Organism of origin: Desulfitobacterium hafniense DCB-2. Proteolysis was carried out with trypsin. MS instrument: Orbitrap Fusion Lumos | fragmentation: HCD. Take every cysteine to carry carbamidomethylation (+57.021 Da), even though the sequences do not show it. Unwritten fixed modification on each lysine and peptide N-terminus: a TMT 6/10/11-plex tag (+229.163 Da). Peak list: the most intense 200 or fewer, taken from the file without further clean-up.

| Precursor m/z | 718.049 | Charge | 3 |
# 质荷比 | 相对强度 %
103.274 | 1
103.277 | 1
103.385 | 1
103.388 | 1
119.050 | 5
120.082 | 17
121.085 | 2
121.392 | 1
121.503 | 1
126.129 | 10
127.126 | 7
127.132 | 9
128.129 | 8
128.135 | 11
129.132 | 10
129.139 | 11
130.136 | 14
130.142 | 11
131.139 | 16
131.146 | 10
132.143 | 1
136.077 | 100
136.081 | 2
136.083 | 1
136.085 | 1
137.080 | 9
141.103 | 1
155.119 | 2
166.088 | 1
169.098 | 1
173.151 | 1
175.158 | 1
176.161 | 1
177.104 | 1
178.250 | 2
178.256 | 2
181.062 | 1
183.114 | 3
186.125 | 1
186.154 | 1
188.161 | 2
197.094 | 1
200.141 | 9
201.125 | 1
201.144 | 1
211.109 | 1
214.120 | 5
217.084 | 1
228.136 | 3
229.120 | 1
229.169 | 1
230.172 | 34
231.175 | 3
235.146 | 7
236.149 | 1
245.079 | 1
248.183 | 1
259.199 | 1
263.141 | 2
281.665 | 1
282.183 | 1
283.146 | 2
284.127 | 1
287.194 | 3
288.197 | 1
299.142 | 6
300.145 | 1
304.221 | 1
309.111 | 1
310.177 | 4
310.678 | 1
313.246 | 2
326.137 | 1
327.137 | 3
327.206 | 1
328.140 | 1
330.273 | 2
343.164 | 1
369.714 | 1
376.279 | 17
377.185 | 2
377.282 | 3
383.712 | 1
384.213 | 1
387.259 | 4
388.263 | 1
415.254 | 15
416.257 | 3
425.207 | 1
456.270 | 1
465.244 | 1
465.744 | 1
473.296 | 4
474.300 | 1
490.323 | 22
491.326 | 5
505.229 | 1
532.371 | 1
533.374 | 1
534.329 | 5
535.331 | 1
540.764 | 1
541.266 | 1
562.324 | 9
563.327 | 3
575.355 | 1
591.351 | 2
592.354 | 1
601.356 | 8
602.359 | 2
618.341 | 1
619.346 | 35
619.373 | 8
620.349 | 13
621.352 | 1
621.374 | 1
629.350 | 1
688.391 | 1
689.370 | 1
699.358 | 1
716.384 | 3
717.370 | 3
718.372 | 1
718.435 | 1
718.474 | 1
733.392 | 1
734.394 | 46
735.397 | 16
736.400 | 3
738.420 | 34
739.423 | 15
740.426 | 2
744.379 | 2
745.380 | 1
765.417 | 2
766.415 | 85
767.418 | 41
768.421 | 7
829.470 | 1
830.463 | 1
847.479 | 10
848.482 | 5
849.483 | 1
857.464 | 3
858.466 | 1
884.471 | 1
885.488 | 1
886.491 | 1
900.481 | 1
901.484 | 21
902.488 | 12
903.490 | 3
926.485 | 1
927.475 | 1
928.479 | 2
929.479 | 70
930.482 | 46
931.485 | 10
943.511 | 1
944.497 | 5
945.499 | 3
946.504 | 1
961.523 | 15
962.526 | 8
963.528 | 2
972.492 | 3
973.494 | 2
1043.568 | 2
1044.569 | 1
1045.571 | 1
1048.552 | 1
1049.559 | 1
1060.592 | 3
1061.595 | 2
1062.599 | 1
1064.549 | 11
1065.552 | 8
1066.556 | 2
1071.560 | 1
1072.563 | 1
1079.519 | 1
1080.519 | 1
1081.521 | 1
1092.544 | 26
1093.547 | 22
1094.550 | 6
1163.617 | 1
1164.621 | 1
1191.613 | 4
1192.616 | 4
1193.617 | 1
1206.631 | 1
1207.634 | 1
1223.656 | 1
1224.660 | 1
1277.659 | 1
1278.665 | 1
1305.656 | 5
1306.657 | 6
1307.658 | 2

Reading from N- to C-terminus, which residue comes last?
Lysine (K)

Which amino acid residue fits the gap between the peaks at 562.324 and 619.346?
Observed difference: 57.022. Matching residue: glycine (G). Residue mass: 57.021.

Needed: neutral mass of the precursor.
The neutral mass is 2151.125 Da, from (m/z − 1.00728) × 3.

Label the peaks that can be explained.
376.279: y1 +K
490.323: y2 +N
619.373: y3 +E
734.394: y4 +D
847.479: y5 +I
961.523: y6 +N
1060.592: y7 +V
1223.656: y8 +Y
287.194: b1 +G
415.254: b2 +Q
562.324: b3 +F
619.346: b4 +G
766.415: b5 +F
929.479: b6 +Y
1092.544: b7 +Y
1191.613: b8 +V
1305.656: b9 +N
473.296: y2-NH3
601.356: y3-H2O
716.384: y4-H2O
829.470: y5-H2O
943.511: y6-H2O
944.497: y6-NH3
1043.568: y7-NH3
1206.631: y8-NH3
259.199: a1
387.259: a2
534.329: a3
591.351: a4
738.420: a5
901.484: a6
1064.549: a7
1163.617: a8
1277.659: a9
186.125: internal VN-CO
200.141: internal NI-CO
201.125: internal ID-CO
214.120: internal VN
217.084: internal DE-CO
228.136: internal NI
229.120: internal ID
235.146: internal YV-CO
245.079: internal DE
263.141: internal YV
299.142: internal YY-CO
327.137: internal YY
327.206: internal VNI
343.164: internal NID
377.185: internal YVN
120.082: F immonium
136.077: Y immonium
230.172: tag ion
126.129: tag reporter
127.126: tag reporter
127.132: tag reporter
128.129: tag reporter
128.135: tag reporter
129.132: tag reporter
129.139: tag reporter
130.136: tag reporter
130.142: tag reporter
131.139: tag reporter
131.146: tag reporter
121.085: F immonium isotope
132.143: tag reporter isotope
201.144: internal NI-CO isotope
231.175: tag ion isotope
236.149: internal YV-CO isotope
288.197: b1 isotope
300.145: internal YY-CO isotope
328.140: internal YY isotope
377.282: y1 isotope
388.263: a2 isotope
416.257: b2 isotope
474.300: y2-NH3 isotope
491.326: y2 isotope
535.331: a3 isotope
563.327: b3 isotope
592.354: a4 isotope
602.359: y3-H2O isotope
620.349: b4 isotope
621.352: b4 2nd isotope
735.397: y4 isotope
736.400: y4 2nd isotope
739.423: a5 isotope
740.426: a5 2nd isotope
767.418: b5 isotope
768.421: b5 2nd isotope
848.482: y5 isotope
849.483: y5 2nd isotope
902.488: a6 isotope
903.490: a6 2nd isotope
930.482: b6 isotope
931.485: b6 2nd isotope
945.499: y6-NH3 isotope
946.504: y6-NH3 2nd isotope
962.526: y6 isotope
963.528: y6 2nd isotope
1044.569: y7-NH3 isotope
1045.571: y7-NH3 2nd isotope
1061.595: y7 isotope
1062.599: y7 2nd isotope
1065.552: a7 isotope
1066.556: a7 2nd isotope
1093.547: b7 isotope
1094.550: b7 2nd isotope
1164.621: a8 isotope
1192.616: b8 isotope
1193.617: b8 2nd isotope
1207.634: y8-NH3 isotope
1224.660: y8 isotope
1278.665: a9 isotope
1306.657: b9 isotope
1307.658: b9 2nd isotope

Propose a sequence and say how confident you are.
GQFGFYYVNIDENK, probability 99%

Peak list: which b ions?
b1, b2, b3, b4, b5, b6, b7, b8 and b9.

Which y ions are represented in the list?
y1, y2, y3, y4, y5, y6, y7 and y8.

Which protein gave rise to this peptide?
Thioredoxin domain protein (Dhaf_0850, B8FX27), residues 50 to 63.

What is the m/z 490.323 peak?
m/z 490.323 corresponds to y2, i.e. the last 2 residues (NK), charge 1+.